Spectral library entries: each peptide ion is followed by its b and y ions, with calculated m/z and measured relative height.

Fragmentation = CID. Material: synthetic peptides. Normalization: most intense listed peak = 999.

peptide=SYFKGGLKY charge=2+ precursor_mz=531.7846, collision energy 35
182.081 170 y1 / 251.103 549 b2 / 310.176 160 y2 / 333.203 10 y6^2+
398.171 220 b3 / 406.737 529 y7^2+ / 423.260 30 y3 / 441.248 170 b8^2+
480.282 60 y4 / 488.269 170 y8^2+ / 537.303 150 y5 / 583.287 30 b5
640.309 30 b6 / 665.398 380 y6 / 753.393 569 b7 / 812.466 999 y7
881.488 420 b8

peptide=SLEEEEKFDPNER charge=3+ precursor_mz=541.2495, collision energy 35
201.123 70 b2 / 258.132 40 y4^2+ / 330.166 20 b3 / 515.257 140 y4
517.749 30 y8^2+ / 554.246 60 b9^2+ / 582.270 30 y9^2+ / 630.284 30 y5
646.791 110 y10^2+ / 711.313 999 y11^2+ / 767.855 10 y12^2+ / 777.353 10 y6
845.389 10 b7

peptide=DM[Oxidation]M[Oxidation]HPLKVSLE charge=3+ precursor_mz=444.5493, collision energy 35
148.060 178 y1 / 261.145 33 y2 / 263.070 67 b2 / 274.086 22 b4^2+
379.154 22 b6^2+ / 393.242 999 y7^2+ / 410.105 22 b3 / 461.771 133 y8^2+
492.736 22 b8^2+ / 535.289 777 y9^2+ / 536.252 133 b9^2+ / 547.164 289 b4
575.340 122 y5 / 592.794 411 b10^2+ / 608.807 55 y10^2+ / 688.424 22 y6
757.301 67 b6 / 785.477 55 y7 / 922.536 22 y8

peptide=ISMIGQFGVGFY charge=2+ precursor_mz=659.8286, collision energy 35
329.150 80 y2 / 332.164 100 b3 / 386.171 280 y3 / 445.248 320 b4
485.239 80 y4 / 502.269 50 b5 / 542.261 450 y5 / 630.328 759 b6
689.329 999 y6 / 777.396 320 b7 / 817.388 80 y7 / 834.418 50 b8
874.409 739 y8 / 933.486 579 b9 / 987.493 130 y9 / 990.508 170 b10
1137.576 370 b11

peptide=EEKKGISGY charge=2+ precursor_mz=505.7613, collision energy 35
182.081 666 y1 / 239.103 666 y2 / 376.719 999 y7^2+ / 415.224 666 b8^2+
441.240 333 y8^2+ / 496.240 666 y5 / 752.430 333 y7 / 829.441 333 b8

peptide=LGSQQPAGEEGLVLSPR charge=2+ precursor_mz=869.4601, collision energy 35
272.172 60 y2 / 359.204 150 y3 / 386.203 20 b4 / 472.288 150 y4
514.262 130 b5 / 571.356 170 y5 / 611.315 10 b6 / 612.833 20 y12^2+
676.862 20 y13^2+ / 682.352 40 b7 / 684.440 20 y6 / 739.373 20 b8
740.891 20 y14^2+ / 741.462 120 y7 / 784.407 20 y15^2+ / 997.458 40 b10
999.547 40 y9 / 1056.568 130 y10 / 1127.605 40 y11 / 1167.564 70 b12
1224.658 999 y12 / 1266.632 90 b13 / 1352.717 70 y13 / 1379.717 150 b14
1466.749 60 b15

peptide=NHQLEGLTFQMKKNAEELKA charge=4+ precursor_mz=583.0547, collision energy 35
218.150 62 y2 / 230.642 21 y4^2+ / 247.130 10 b4^2+ / 252.109 155 b2
301.503 10 y8^3+ / 311.651 31 b5^2+ / 331.234 155 y3 / 340.162 31 b6^2+
344.201 31 y9^3+ / 380.168 113 b3 / 387.703 31 y7^2+ / 387.881 62 y10^3+
396.704 31 b7^2+ / 430.568 51 y11^3+ / 447.227 113 b8^2+ / 451.751 103 y8^2+
460.277 124 y4 / 476.575 103 b12^3+ / 479.590 258 y12^3+ / 493.252 144 b4
513.273 741 y13^3+ / 515.798 237 y9^2+ / 519.273 155 b13^3+ / 520.762 155 b9^2+
550.968 175 y14^3+ / 557.287 340 b14^3+ / 569.975 999 y15^3+ / 589.319 51 y5
612.989 155 y16^3+ / 622.294 144 b5 / 623.981 93 b16^3+ / 645.348 433 y11^2+
650.684 309 y17^3+ / 660.356 165 y6 / 666.995 288 b17^3+ / 679.316 278 b6
693.370 206 y18^3+ / 704.690 196 b18^3+ / 714.359 330 b12^2+ / 718.882 731 y12^2+
739.056 93 y19^3+ / 747.388 155 b19^3+ / 769.406 865 y13^2+ / 774.399 422 y7
778.406 103 b13^2+ / 792.400 268 b7 / 825.948 93 y14^2+ / 835.428 31 b14^2+
854.459 330 y15^2+ / 870.946 21 b15^2+ / 893.448 72 b8 / 902.494 51 y8
918.980 144 y16^2+ / 935.467 21 b16^2+ / 975.522 10 y17^2+ / 1040.516 21 b9
1056.531 21 b18^2+ / 1161.630 10 y10